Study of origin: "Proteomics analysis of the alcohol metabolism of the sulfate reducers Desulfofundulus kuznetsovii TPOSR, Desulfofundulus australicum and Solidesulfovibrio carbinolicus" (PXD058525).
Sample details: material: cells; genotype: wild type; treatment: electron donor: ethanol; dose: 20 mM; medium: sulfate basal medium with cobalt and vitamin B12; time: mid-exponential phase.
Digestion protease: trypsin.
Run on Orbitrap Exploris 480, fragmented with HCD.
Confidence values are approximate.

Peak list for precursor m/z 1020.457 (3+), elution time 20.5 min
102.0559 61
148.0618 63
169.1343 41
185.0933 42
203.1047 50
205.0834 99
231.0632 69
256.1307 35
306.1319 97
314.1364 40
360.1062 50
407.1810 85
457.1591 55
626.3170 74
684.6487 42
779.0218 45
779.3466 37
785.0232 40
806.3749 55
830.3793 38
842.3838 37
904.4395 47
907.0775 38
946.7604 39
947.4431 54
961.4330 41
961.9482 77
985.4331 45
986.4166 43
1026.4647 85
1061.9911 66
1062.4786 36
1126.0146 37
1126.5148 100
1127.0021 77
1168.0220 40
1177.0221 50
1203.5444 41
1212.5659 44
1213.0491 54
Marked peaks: Imm-E = 102.0559 | y1 = 148.0618 | y2 = 205.0834 | b2 = 231.0632 | y3 = 306.1319 | b3 = 360.1062 | y4 = 407.1810 | b4 = 457.1591 | int PVADKD = 626.3170 | b18 2+ = 961.4330 | b21 2+ = 1126.0146 | b22-NH3 2+ = 1168.0220 | b23-NH3 2+ = 1203.5444
Putative peptide: DDEPVADKDEKPEAAPVDEAETATETTGE [90%]
Formula: C125H195N31O58
Monoisotopic mass: 3058.3262 Da
Matched intensity: 37%
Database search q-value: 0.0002